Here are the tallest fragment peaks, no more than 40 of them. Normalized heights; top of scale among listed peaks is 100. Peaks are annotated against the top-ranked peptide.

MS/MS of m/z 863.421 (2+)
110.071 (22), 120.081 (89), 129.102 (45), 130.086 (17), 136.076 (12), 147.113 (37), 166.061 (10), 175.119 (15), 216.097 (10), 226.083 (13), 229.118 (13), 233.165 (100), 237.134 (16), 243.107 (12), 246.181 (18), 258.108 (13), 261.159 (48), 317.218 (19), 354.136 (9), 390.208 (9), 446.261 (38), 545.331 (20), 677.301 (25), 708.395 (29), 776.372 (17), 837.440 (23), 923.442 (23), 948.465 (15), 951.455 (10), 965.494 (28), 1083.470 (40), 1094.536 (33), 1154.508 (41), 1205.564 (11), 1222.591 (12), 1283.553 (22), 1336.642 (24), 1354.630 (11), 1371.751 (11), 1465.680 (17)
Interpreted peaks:
120.081 → imm. F
129.102 → y1-H2O
130.086 → y1-NH3
136.076 → imm. Y
147.113 → y1
229.118 → int VQ[Deamidated]
233.165 → a2
243.107 → int NQ
246.181 → y2
258.108 → int QE
261.159 → b2
317.218 → y3
446.261 → y4
545.331 → y5
708.395 → y6
837.440 → y7
948.465 → y8-NH3
965.494 → y8
1094.536 → y9
1205.564 → y10-NH3
1222.591 → y10
1336.642 → y11
1465.680 → y12
Top candidate: FLENQEQEYVQ[Deamidated]AVK
Estimated probability: 99%
Formula: C77H116N18O27 | Monoisotopic mass: 1724.8257 Da | Matched intensity: 69% | Backbone bonds with an ion: 12 of 13 | Precursor neutral mass: 1724.827 Da | Residues the ladder does not order: F1-L2

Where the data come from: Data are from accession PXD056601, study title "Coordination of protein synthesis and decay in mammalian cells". The sample derives from Mus musculus. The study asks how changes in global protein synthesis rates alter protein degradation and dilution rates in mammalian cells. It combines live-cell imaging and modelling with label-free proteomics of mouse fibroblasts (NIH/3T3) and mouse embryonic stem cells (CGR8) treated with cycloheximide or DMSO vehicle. The sample was digested using trypsin. Fragment spectra were generated by HCD and measured on Orbitrap Exploris 480.